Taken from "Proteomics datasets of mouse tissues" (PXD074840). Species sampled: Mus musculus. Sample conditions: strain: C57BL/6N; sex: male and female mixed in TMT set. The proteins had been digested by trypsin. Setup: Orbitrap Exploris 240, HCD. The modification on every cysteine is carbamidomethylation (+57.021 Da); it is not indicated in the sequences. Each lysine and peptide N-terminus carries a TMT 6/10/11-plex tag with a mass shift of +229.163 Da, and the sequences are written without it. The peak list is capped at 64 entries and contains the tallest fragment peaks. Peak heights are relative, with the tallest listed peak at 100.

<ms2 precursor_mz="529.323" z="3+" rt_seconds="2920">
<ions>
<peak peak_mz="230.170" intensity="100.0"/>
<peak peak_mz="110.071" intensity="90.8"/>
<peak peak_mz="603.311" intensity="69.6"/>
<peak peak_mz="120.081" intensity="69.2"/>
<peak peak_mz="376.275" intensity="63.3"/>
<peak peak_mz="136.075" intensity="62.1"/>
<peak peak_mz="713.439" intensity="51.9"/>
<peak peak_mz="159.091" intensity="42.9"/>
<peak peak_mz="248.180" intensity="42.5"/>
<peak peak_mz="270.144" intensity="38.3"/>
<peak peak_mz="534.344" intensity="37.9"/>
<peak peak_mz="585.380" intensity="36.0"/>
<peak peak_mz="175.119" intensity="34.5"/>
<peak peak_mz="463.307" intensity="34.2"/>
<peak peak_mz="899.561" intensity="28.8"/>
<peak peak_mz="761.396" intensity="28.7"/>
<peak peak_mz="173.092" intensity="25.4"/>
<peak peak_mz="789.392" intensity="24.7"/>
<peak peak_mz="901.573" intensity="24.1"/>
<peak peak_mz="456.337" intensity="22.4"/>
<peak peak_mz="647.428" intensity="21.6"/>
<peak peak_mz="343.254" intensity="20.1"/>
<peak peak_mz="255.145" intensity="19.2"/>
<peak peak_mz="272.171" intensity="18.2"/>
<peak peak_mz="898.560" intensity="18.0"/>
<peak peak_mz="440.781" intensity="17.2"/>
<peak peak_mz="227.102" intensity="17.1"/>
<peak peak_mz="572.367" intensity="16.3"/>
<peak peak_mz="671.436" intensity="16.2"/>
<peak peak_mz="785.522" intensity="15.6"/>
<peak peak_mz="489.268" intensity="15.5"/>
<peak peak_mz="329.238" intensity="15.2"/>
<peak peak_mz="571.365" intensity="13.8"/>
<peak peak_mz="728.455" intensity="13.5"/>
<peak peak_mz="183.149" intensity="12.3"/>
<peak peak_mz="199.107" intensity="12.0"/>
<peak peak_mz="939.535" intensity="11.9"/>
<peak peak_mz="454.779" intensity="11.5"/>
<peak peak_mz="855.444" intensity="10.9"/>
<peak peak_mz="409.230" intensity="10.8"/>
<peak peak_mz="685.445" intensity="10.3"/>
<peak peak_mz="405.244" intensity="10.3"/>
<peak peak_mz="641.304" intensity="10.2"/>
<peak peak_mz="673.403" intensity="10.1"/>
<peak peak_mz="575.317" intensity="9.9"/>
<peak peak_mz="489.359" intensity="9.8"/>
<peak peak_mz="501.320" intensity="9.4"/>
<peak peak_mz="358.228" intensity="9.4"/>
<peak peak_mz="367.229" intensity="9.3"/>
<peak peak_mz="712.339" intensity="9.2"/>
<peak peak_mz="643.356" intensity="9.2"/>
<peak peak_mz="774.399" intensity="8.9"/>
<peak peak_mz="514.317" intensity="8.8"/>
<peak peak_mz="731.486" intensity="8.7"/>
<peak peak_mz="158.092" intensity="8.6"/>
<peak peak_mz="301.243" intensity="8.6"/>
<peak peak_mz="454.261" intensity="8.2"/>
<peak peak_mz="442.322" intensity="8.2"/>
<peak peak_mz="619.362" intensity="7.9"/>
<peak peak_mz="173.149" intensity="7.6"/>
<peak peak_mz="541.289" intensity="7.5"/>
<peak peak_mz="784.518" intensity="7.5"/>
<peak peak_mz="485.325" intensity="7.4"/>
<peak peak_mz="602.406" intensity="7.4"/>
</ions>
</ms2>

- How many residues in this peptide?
  Residue count: 10.

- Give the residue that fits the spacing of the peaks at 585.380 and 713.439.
  A difference of 128.059 is observed; it matches glutamine (Q), residue mass 128.059.

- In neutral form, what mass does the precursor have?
  1584.947 Da, i.e. (m/z − 1.00728) × 3.

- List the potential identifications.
  LIEQPELASK
Estimated confidence: 0.99

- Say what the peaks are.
  whole tag at 230.170 | b1 at 343.254 | y1 at 376.275 | b2 at 456.337 | y2 at 463.307 | y3 at 534.344 | b3 at 585.380 | y4 at 647.428 | a4 at 685.445 | b4 at 713.439 | b6 at 939.535

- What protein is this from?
  Dihydrofolate reductase (Dhfr, P00375), residues 100 to 109.